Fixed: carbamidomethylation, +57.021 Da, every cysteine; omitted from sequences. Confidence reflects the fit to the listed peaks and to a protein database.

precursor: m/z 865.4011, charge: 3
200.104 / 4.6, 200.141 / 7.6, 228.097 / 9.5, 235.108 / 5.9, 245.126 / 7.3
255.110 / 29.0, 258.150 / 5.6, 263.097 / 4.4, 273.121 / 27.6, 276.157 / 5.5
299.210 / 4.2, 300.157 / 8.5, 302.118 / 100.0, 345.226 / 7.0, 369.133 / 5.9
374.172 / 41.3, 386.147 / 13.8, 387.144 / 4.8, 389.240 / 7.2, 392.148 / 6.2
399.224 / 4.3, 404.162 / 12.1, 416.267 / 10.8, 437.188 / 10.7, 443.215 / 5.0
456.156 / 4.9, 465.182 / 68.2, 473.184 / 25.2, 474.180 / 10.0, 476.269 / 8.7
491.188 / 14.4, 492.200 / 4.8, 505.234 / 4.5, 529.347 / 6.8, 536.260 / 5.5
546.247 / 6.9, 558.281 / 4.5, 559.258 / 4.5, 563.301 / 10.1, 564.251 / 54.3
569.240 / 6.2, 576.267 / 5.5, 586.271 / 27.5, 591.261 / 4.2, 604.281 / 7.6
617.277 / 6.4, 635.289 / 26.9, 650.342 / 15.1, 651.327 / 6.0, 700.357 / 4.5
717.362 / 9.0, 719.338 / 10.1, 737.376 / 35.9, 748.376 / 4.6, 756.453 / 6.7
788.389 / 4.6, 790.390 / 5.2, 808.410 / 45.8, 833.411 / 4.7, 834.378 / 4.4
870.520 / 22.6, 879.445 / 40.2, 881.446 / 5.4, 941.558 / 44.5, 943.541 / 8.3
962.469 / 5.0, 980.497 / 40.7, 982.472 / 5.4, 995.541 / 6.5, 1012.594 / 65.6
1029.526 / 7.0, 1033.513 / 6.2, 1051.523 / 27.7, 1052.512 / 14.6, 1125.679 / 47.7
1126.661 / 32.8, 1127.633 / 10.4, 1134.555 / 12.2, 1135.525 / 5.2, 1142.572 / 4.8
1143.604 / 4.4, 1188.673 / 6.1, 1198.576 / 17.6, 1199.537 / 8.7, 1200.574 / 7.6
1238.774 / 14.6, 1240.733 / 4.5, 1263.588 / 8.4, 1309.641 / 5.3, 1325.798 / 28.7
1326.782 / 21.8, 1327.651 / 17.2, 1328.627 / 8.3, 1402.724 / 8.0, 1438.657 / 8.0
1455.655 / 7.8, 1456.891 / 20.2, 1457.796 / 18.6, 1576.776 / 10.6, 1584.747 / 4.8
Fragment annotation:
276.157	y2
389.240	y3
476.269	y4
563.301	y5
650.342	y6
737.376	y7
808.410	y8
879.445	y9
980.497	y10
1051.523	y11
1198.576	y12
1455.655	y14
302.118	b2
465.182	b3
564.251	b4
635.289	b5
748.376	b6
790.390	y8-H2O
962.469	y10-H2O
1033.513	y11-H2O
591.261	y12-NH3++
1438.657	y14-NH3
719.338	y14-H2O++
546.247	b4-H2O
617.277	b5-H2O
437.188	a3
536.260	a4
300.157	int. ALD
392.148	int. DFE
399.224	int. VALD
505.234	int. LDFE
Possible identities: {"[Formyl]-LCYVALDFEQEM[Oxidation]ATAASSSSLEK": "90%"}
Molecular formula: C110H172N26O42S2
Share of listed intensity explained: 41%
Backbone bonds with an ion: 17 of 22
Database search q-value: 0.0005
Residues the ladder does not order: L1-C2, D7-E9, Q10-E11, E22-K23

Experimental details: The biological source of the sample is Homo sapiens. Experimental condition: material: kidney biopsy, formalin-fixed paraffin-embedded; clinical group: focal segmental glomerulosclerosis (children). Protease: trypsin. Instrument: Q Exactive HF (fragmentation by HCD).